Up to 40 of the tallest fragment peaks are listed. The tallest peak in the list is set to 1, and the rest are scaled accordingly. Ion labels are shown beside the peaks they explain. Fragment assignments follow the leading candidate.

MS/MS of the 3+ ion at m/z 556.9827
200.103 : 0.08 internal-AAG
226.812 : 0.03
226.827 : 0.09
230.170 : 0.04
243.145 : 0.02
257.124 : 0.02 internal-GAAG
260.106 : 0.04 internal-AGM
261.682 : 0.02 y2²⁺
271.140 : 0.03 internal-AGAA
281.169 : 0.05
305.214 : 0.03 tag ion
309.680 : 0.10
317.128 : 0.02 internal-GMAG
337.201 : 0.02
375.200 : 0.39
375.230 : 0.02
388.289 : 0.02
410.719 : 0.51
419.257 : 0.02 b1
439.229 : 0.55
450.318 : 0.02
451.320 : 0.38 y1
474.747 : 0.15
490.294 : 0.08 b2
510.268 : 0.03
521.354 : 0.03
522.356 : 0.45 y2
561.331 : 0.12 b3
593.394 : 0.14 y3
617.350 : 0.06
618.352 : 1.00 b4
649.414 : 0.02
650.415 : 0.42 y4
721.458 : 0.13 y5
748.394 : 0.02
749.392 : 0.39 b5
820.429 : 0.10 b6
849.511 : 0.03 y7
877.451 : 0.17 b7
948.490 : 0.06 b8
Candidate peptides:
#1 [+304.2071]-NAAGMAGAAGAAK[+304.2071] 99%
Precursor mass error: -0.7 ppm; Matched intensity: 63%; Cleavages seen: 12 of 12; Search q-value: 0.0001; Organism: Bdellovibrio bacteriovorus; Precursor neutral mass: 1667.926 Da; Stretches of unproven order: none

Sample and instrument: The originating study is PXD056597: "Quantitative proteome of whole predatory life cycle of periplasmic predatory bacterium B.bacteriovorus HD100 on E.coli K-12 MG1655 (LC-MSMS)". The sample was obtained from Bdellovibrio bacteriovorus HD100. The proteins had been digested by trypsin. MS instrument: Orbitrap Fusion Lumos.